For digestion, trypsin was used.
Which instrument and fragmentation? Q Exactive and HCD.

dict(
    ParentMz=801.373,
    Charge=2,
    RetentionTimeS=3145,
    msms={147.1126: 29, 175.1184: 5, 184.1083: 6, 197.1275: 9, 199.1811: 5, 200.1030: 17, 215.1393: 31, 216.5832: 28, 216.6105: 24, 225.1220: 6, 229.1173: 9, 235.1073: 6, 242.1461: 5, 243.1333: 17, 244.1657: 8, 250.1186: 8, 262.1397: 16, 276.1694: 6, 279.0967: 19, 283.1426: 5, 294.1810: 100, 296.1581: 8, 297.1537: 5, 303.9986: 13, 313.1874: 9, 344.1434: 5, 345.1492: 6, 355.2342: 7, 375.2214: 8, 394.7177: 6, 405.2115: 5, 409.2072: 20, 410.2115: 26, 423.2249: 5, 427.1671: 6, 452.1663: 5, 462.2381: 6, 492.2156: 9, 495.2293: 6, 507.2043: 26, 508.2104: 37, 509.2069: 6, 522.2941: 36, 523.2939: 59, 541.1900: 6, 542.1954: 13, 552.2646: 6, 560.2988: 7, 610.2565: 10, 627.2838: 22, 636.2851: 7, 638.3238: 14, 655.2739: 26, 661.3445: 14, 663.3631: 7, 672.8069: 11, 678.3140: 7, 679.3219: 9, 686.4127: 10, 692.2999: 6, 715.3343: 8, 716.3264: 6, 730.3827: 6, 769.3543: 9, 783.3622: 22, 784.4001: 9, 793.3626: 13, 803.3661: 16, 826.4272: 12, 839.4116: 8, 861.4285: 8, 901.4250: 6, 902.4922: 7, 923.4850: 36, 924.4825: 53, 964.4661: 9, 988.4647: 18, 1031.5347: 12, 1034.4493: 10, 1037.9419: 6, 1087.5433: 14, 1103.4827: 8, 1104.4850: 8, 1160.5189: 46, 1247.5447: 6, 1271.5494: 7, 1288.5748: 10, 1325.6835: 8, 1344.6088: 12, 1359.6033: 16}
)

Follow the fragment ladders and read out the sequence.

The precursor ion (m/z 801.373, charge 2+) has a neutral mass of 1600.731 Da.

The y ions, taken from the C-terminus, build up from water plus a proton (19.018):
y1 147.1126: +128.0948 = K
y2 294.1810: +147.0684 = F
y3 423.2249: +129.0439 = E
y4 552.2646: +129.0397 = E
y5 715.3343: +163.0697 = Y
y(n) 901.4250: +186.0907 = a gap consistent with W, or S + V
y(n) 988.4647: +87.0397 = S
y(n) 1103.4827: +115.0180 = D
y(n) 1160.5189: +57.0362 = G
y(n) 1288.5748: +128.0559 = Q
y(n) 1359.6033: +71.0285 = A
Subtracting the last y ion from MH+: 242.14 = a gap consistent with E + L/I, or K + N

That gives [gap 242.14]AQGDS[gap 186.0907]YEEFK; these steps do not settle the rest.

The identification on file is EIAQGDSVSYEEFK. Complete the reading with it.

EI weighs 242.127, for the gap of 242.14.
VS weighs 186.100, for the gap of 186.0907.
The peptide's calculated mass is 1600.726 Da.

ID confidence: 0.99
Labelled peaks: y1 +K at 147.1126; y2 +F at 294.1810; y3 +E at 423.2249; y4 +E at 552.2646; y5 +Y at 715.3343; y7 +VS at 901.4250; y8 +S at 988.4647; y9 +D at 1103.4827; y10 +G at 1160.5189; y11 +Q at 1288.5748; y12 +A at 1359.6033; b2 +EI at 243.1333; y2-H2O at 276.1694; y3-H2O at 405.2115; y11-NH3 at 1271.5494; y11-NH3++ at 636.2851; b2-H2O at 225.1220; b3-H2O at 296.1581; b8-NH3 at 783.3622; a2 at 215.1393; int(IAQ) at 313.1874; y9 13C at 1104.4850